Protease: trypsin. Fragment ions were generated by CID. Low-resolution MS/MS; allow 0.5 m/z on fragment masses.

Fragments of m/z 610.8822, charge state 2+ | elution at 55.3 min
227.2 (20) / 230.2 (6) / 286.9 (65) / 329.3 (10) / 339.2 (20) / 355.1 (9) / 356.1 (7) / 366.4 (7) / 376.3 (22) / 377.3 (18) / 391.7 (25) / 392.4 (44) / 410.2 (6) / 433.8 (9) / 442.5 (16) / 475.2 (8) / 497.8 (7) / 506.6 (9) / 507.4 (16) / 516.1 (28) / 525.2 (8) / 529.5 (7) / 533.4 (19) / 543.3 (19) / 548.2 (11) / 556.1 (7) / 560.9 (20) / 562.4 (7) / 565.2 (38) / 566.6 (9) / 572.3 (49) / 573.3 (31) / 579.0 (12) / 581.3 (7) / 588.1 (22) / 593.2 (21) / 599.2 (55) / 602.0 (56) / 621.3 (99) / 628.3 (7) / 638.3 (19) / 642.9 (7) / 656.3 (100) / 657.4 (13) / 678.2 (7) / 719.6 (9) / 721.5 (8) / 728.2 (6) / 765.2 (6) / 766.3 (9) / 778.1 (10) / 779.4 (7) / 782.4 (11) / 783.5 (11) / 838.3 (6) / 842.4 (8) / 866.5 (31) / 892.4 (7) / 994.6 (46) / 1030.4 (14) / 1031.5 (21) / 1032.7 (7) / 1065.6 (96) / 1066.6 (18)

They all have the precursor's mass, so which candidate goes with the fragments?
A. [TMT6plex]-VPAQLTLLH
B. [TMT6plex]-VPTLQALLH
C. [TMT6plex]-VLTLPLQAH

Select C ([TMT6plex]-VLTLPLQAH).

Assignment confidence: secure
Explained peaks: 329.3 -> b1 | 355.1 -> y3 | 525.2 -> b3-H2O | 543.3 -> b3 | 565.2 -> y5 | 602.0 -> parent-H2O^2 | 628.3 -> a4 | 638.3 -> b4-H2O | 656.3 -> b4 | 657.4 -> b4 isotope | 678.2 -> y6 | 779.4 -> y7 | 866.5 -> b6 | 892.4 -> y8 | 994.6 -> b7 | 1065.6 -> b8 | 1066.6 -> b8 isotope